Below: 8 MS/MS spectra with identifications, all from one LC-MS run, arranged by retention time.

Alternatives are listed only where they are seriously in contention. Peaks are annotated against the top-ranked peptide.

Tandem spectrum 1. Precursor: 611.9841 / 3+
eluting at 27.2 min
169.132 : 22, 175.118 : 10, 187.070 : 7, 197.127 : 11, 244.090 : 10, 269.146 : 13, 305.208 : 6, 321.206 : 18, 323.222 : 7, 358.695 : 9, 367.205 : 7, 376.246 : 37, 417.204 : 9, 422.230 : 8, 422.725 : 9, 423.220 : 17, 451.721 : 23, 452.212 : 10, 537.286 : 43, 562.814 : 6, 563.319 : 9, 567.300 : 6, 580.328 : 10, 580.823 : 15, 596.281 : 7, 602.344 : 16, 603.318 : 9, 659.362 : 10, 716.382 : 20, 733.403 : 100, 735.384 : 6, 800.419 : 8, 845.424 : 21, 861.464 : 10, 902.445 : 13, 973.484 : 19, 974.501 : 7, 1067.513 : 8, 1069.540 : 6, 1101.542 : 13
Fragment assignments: 175.12: y1+ +R | 537.29: y5+ | 269.15: y5++ | 733.40: y7+ +PV | 367.21: y7++ | 861.46: y8+ +Q | 376.25: b1+ +(tmtpro)-A | 602.34: b3+ +PE | 659.36: b4+ +G | 716.38: b5+ +G | 845.42: b6+ +E | 902.45: b7+ +G | 973.48: b8+ +A | 1101.54: b9+ +Q | 358.70: y7-NH3++ | 422.73: y8-NH3++ | 169.13: internal PV-CO | 187.07: internal EG | 197.13: internal PV | 244.09: internal EGG
Interpretation: (tmtpro)-APEGGEGAQPVPGHAR - confident, 99%
Modifications: a TMTpro tag on the N-terminus
Formula: C72[13C]7H125N23[15N]2O25
Theoretical neutral mass: 1832.9454 Da
Explained intensity: 67%
From protein: BCL-6 corepressor (BCOR, Q6W2J9)

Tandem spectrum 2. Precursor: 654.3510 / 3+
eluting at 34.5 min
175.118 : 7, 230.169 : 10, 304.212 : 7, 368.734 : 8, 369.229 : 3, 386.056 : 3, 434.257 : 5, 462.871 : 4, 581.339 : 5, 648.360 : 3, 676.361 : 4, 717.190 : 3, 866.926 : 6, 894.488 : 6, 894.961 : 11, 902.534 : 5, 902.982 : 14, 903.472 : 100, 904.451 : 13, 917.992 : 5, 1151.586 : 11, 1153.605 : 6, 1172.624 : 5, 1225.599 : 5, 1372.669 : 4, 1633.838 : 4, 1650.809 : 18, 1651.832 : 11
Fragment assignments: 175.12: y1+ +R | 304.21: y2++ +K(tmtpro) | 368.73: y3++ +E | 1172.62: y7+ | 434.26: b1+ +(tmtpro)-E | 676.36: b3+ +NQ | 1225.60: b8+ | 648.36: prec-H2O+++
Interpretation: (tmtpro)-ENQIYSADEK(tmtpro)R - confident, 99%
Modifications: a TMTpro tag on the N-terminus and a TMTpro tag on K10
Formula: C72[13C]14H139N19[15N]4O28
Theoretical neutral mass: 1960.0511 Da
Explained intensity: 16%

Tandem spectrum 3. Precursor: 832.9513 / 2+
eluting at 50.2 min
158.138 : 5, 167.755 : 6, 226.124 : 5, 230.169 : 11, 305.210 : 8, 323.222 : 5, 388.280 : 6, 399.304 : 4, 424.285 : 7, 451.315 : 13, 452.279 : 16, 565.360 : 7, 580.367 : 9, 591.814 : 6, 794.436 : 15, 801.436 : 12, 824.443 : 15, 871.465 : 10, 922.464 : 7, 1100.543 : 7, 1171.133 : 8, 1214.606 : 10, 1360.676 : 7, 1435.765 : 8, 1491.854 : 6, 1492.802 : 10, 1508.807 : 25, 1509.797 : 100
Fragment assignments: 451.32: y1+ +K(tmtpro) | 580.37: y2+ +E | 871.47: y4+ +QY | 1100.54: y6+ +ND | 452.28: b1+ +(tmtpro)-F | 565.36: b2+ +I | 794.44: b4+ +ND | 1214.61: b7+ +QYE | 424.29: a1+ | 824.44: prec-NH3++ | 305.21: intact tag
Interpretation: (tmtpro)-FINDQYEK(tmtpro) - confident, 99%
Modifications: a TMTpro tag on the N-terminus and a TMTpro tag on K8
Formula: C64[13C]14H119N13[15N]4O22
Theoretical neutral mass: 1663.9067 Da
Explained intensity: 33%

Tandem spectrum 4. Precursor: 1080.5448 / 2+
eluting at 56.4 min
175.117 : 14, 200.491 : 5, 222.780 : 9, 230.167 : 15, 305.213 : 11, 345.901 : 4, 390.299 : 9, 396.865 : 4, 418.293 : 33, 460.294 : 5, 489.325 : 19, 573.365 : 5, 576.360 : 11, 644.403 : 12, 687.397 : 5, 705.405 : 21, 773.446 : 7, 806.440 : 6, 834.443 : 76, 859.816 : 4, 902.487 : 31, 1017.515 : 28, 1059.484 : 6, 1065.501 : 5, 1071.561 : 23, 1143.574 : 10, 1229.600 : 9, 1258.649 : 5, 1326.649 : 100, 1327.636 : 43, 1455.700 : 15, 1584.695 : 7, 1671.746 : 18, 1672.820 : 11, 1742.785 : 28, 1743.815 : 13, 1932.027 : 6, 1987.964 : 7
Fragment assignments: 175.12: y1+ +R | 460.29: y4+ +ATI | 573.37: y5+ +L | 644.40: y6+ +A | 773.45: y7+ +E | 902.49: y8+ +E | 1017.52: y9+ +D | 1229.60: y11+ +PD | 1326.65: y12+ +P | 1455.70: y13+ +E | 1584.70: y14+ +E | 1671.75: y15+ +S | 1742.79: y16+ +A | 418.29: b1+ +(tmtpro)-L | 489.33: b2+ +A | 576.36: b3+ +S | 705.41: b4+ +E | 834.44: b5+ +E | 1143.57: b8+ +PPD | 687.40: b4-H2O+ | 390.30: a1+ | 1071.56: prec-H2O++ | 305.21: intact tag
Interpretation: (tmtpro)-LASEEPPDDEEALATIR - confident, 99%
Modifications: a TMTpro tag on the N-terminus
Formula: C86[13C]7H151N21[15N]2O35
Theoretical neutral mass: 2159.0918 Da
Explained intensity: 78%
From protein: Ataxin-10 (ATXN10, Q9UBB4)

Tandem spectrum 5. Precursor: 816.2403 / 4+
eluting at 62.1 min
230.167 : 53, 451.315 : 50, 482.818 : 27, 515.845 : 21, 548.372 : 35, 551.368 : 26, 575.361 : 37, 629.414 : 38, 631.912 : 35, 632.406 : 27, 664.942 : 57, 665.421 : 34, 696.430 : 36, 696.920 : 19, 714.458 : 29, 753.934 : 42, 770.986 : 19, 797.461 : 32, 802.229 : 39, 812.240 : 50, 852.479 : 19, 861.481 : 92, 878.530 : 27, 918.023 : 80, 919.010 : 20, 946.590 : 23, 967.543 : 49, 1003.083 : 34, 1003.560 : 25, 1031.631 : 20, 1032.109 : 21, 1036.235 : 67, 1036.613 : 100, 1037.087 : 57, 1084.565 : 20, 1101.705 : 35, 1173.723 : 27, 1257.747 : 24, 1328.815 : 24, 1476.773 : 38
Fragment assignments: 451.32: y1+ +K(tmtpro) | 515.85: y3++ +FK(tmtpro) | 1101.71: y4+ +A | 551.37: y4++ | 629.41: y6++ +GV | 664.94: y7++ +A | 714.46: y8++ +V | 878.53: y11++ +SQL | 482.82: b3++ +(tmtpro)-K(tmtpro)VQ | 575.36: b6++ +GGA | 631.91: b7++ +L | 696.43: b8++ +E | 753.93: b9++ +D | 797.46: b10++ +S | 861.48: b11++ +Q | 918.02: b12++ +L | 967.54: b13++ +V | 1003.08: b14++ +A | 852.48: b11-H2O++
Interpretation: (tmtpro)-K(tmtpro)VQGGALEDSQLVAGVAFK(tmtpro)K(tmtpro) - confident, 99%
Modifications: a TMTpro tag on the N-terminus, a TMTpro tag on K1, a TMTpro tag on K19 and a TMTpro tag on K20
Formula: C123[13C]28H253N29[15N]8O40
Theoretical neutral mass: 3260.9603 Da
Explained intensity: 51%
From protein: T-complex protein 1 subunit eta (CCT7, Q99832)

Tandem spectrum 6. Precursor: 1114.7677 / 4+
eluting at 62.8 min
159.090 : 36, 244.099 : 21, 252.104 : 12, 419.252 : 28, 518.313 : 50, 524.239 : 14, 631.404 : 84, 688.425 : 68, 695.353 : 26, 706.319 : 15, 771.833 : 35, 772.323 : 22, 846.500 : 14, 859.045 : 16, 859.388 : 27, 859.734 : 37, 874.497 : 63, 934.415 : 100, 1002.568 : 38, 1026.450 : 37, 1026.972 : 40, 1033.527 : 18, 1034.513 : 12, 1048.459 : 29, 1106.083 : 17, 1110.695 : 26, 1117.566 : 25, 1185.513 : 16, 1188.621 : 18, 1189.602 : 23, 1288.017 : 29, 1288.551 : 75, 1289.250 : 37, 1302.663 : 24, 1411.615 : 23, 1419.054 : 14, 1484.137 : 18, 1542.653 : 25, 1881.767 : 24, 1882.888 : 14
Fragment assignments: 934.42: y9+ | 1048.46: y10+ +N | 1185.51: y11+ +H | 1411.62: y13+ +PE | 706.32: y13++ | 1542.65: y14+ +M | 771.83: y14++ | 1026.45: y19++ | 859.05: y24+++ | 419.25: b1+ +(tmtpro)-N | 518.31: b2+ +V | 631.40: b3+ +L | 688.43: b4+ +G | 874.50: b5+ +W | 1002.57: b6+ +Q | 1117.57: b7+ +D | 1188.62: b8+ +A | 1302.66: b9+ +N | 524.24: internal PTTSH | 159.09: imm. W
Interpretation: (tmtpro)-NVLGWQDANSTEFDPTTSHPVVVDMPEHNPGQMGGTMR - probable, 90%
Modifications: a TMTpro tag on the N-terminus
Formula: C184[13C]7H292N52[15N]2O63S3
Theoretical neutral mass: 4455.0643 Da
Explained intensity: 60%
From protein: CTP synthase 1 (CTPS1, P17812)

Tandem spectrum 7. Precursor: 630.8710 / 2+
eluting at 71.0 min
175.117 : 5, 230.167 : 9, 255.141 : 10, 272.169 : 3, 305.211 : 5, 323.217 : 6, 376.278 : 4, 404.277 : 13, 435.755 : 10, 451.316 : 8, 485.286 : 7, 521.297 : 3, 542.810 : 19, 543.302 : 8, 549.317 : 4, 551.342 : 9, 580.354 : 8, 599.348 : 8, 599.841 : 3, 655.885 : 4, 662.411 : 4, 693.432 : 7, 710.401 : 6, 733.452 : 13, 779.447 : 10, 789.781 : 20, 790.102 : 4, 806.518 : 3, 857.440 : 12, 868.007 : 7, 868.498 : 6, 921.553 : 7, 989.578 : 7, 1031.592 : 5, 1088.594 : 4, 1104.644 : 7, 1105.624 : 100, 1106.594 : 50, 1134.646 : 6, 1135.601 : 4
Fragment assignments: 175.12: y1+ +R | 272.17: y2+ +P | 710.40: y6+ | 404.28: b1+ +(tmtpro)-V | 551.34: b2+ +F | 779.45: b4+ +PM | 989.58: b6+ +PL | 255.14: y2-NH3+ | 376.28: a1+ | 305.21: intact tag
Interpretation: (tmtpro)-VFPMPLPR - probable, 90%
Modifications: a TMTpro tag on the N-terminus
Formula: C54[13C]7H98N12[15N]2O12S
Theoretical neutral mass: 1259.7385 Da
Explained intensity: 17%
From protein: Condensin complex subunit 2 (NCAPH, Q15003)

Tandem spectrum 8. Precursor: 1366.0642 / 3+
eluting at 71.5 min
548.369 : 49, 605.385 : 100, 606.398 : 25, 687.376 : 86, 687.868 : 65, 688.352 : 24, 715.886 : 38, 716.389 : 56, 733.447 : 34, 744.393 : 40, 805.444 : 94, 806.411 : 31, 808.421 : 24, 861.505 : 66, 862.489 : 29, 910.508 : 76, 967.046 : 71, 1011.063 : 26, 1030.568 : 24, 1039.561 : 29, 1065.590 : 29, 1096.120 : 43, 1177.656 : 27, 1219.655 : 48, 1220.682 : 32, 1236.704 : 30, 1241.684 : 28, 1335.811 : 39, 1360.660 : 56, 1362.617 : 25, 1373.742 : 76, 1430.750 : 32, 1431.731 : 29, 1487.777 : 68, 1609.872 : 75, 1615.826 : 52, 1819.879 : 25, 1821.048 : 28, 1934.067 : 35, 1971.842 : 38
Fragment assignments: 548.37: y2+ +PK(tmtpro) | 605.39: y3+ +G | 733.45: y4+ +Q | 861.51: y6+ +GA | 1065.59: y8+ +GF | 1219.66: y10+ +PG | 1373.74: y12+ +PG | 687.38: y12++ | 1430.75: y13+ +G | 715.89: y13++ | 1487.78: y14+ +G | 744.39: y14++ | 1615.83: y16+ +GA | 808.42: y16++ | 1335.81: b6+ | 1609.87: b8+ +C(cam)N | 805.44: b8++ | 910.51: b10++ +PI | 967.05: b11++ +I | 1030.57: b13-NH3++ | 716.39: y13++ 13C
Interpretation: (tmtpro)-K(tmtpro)ELEQVC(cam)NPIISGLYQGAGGPGPGGFGAQGPK(tmtpro) - probable, 90%
Modifications: a TMTpro tag on the N-terminus, a TMTpro tag on K1, carbamidomethylation on C7 and a TMTpro tag on K32
Formula: C164[13C]21H294N42[15N]6O53S
Theoretical neutral mass: 4095.2033 Da
Explained intensity: 65%
From protein: Heat shock 70 kDa protein 1A (HSPA1A, P0DMV8)

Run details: The study covers Homo sapiens and Bos taurus. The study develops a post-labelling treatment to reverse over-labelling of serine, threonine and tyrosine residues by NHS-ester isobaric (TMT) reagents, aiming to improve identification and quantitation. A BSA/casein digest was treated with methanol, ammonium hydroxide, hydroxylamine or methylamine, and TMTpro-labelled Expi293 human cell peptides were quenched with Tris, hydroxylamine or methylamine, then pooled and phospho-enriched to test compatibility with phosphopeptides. The sample: strain: Expi293; material: cell line tryptic peptides; treatment: Tris quench. Proteins were proteolysed with trypsin. Instrument: Orbitrap Ascend; fragmentation: HCD.